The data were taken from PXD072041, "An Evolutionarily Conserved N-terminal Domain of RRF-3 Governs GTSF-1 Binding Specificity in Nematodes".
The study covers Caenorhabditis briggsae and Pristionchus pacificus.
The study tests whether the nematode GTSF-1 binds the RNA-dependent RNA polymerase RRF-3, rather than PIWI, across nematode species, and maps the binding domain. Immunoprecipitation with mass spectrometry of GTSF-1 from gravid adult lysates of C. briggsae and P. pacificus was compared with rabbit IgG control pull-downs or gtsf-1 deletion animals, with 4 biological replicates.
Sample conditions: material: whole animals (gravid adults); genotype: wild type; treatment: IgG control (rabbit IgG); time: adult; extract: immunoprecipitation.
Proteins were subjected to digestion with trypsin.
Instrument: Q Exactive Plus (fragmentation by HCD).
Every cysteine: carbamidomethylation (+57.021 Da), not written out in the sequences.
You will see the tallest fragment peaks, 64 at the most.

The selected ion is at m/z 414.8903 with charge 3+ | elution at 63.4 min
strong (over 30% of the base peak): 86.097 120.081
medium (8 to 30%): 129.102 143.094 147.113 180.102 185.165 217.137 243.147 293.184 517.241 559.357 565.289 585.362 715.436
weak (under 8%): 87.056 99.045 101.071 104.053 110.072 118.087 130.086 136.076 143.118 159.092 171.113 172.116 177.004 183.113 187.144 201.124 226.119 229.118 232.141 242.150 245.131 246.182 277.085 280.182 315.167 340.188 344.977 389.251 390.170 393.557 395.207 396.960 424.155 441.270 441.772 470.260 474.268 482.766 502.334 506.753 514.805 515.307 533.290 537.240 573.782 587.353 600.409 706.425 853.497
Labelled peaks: y1 +K 147.113; y3 +NK 389.251; y4 +L 502.334; y5 +G 559.357; y5^2 280.182; y6 +F 706.425; y7 +F 853.497; y9^2 +M(ox)E 565.289; b3 +IM(ox)E 390.170; b4 +F 537.240; y1-18 129.102; y1-17 130.086; y8-18^2 482.766; y9-64^2 533.290; precursor-64^3 393.557; internal GL-28 143.118; internal GL 171.113; internal NK 243.147; internal M(ox)E 277.085; internal M(ox)EF 424.155; immonium L/I 86.097; immonium N 87.056; immonium M 104.053; immonium F 120.081
Peptide candidates:
1) IM(ox)EFFGLNKK: near certain
Modified residues: oxidation on M2; Formula: C58H91N13O15S; Theoretical neutral mass: 1241.6478 Da; Bond coverage: 7 of 9; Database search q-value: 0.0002; Species: Pristionchus pacificus